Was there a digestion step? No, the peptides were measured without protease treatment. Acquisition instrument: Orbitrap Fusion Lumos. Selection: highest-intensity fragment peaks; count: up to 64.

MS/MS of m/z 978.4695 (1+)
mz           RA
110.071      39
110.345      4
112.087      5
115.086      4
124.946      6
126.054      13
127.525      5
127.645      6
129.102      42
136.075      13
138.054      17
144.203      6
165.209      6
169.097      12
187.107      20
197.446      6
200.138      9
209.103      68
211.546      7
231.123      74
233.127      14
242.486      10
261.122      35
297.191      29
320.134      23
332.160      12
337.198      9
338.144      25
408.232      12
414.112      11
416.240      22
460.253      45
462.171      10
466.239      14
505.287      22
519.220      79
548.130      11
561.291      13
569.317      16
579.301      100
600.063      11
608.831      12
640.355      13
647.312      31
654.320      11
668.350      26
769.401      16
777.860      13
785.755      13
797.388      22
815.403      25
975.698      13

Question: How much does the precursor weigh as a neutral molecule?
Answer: The expression (m/z − 1.00728) × 1 evaluates to 977.462 Da.

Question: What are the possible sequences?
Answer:
1. YPAKHAEY	99%

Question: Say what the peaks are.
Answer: 110.071 -> H immonium, 136.075 -> Y immonium, 169.097 -> int. PA, 200.138 -> int. AK, 209.103 -> int. HA, 233.127 -> a_2, 261.122 -> b_2, 297.191 -> int. PAK, 320.134 -> int. HAE-H2O, 332.160 -> b_3, 337.198 -> int. AKH, 338.144 -> int. HAE, 408.232 -> int. AKHA, 460.253 -> b_4, 466.239 -> int. KHAE, 505.287 -> int. PAKHA, 519.220 -> y_4, 579.301 -> b_5-H2O, 640.355 -> a_6, 647.312 -> y_5, 668.350 -> b_6, 769.401 -> a_7, 797.388 -> b_7, 815.403 -> y_7

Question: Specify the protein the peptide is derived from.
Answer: PHD finger protein 10 (PHF10, Q8WUB8, Homo sapiens), residues 154 to 161.

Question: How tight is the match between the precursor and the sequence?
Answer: m/z (calc) = 978.4680; error = +1.6 ppm.

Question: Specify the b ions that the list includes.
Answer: b2, b3, b4, b6 and b7.

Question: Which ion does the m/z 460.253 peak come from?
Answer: m/z 460.253 is identified as b_4, representing the first 4 residues (YPAK), charge 1+.